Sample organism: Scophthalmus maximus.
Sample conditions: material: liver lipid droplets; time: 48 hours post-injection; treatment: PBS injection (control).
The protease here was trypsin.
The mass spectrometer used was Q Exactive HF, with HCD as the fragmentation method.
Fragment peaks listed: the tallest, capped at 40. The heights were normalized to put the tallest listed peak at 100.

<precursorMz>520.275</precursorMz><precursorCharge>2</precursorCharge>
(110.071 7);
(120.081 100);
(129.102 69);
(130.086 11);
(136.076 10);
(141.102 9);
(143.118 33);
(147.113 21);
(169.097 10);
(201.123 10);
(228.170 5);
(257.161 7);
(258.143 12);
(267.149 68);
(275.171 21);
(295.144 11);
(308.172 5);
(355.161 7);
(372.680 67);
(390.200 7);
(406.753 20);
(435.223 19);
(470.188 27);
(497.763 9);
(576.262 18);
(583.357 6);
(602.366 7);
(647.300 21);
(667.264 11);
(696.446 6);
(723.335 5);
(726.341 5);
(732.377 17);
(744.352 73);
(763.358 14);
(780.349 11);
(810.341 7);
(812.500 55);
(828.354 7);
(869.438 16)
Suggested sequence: (+57.02)-LHDEDLLK [probable, 85%]
Theoretical neutral mass: 1038.5346 Da
Annotation: 110.071 -> H immonium, 129.102 -> y1-H2O, 130.086 -> y1-NH3, 143.118 -> a1, 147.113 -> y1, 308.172 -> b2, 435.223 -> y7++, 667.264 -> b5, 732.377 -> y6, 780.349 -> b6, 869.438 -> y7